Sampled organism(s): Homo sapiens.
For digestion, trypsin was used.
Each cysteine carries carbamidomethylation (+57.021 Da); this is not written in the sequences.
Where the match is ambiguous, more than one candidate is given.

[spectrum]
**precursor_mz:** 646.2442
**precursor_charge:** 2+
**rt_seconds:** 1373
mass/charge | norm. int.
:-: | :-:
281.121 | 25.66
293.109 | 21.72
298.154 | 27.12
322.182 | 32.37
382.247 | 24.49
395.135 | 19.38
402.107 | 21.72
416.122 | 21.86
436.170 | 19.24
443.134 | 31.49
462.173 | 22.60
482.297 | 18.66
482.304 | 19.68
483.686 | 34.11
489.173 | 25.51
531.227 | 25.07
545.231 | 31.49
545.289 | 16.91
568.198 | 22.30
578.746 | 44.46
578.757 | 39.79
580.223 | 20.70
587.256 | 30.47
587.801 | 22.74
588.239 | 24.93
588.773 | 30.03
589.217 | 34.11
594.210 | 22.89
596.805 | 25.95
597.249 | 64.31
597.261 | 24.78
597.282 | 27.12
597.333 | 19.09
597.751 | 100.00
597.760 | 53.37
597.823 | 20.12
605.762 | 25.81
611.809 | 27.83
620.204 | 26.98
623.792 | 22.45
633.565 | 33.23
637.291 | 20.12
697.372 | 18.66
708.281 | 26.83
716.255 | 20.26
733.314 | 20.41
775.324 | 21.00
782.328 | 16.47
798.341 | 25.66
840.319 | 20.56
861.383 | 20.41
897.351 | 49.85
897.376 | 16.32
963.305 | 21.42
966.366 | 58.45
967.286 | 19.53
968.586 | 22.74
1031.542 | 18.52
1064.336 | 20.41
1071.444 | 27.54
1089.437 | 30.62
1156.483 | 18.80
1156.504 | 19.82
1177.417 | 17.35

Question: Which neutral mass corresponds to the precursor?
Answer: Neutral mass: 1290.474 Da; formula: (m/z − 1.00728) × 2.

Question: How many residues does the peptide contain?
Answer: 10 amino acid residues.

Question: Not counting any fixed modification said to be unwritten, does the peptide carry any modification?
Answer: Yes. To report: phosphorylation on S3.

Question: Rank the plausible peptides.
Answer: NLS[+79.9663]GDCQDFR 99%

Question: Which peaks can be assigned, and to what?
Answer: {"y2": 322.182, "y8-H3PO4++": 483.686, "y9++": 589.217, "precursor-H3PO4++": 597.249, "y6": 840.319, "y7": 897.351, "y8-H3PO4": 966.366, "y8": 1064.336, "y9": 1177.417}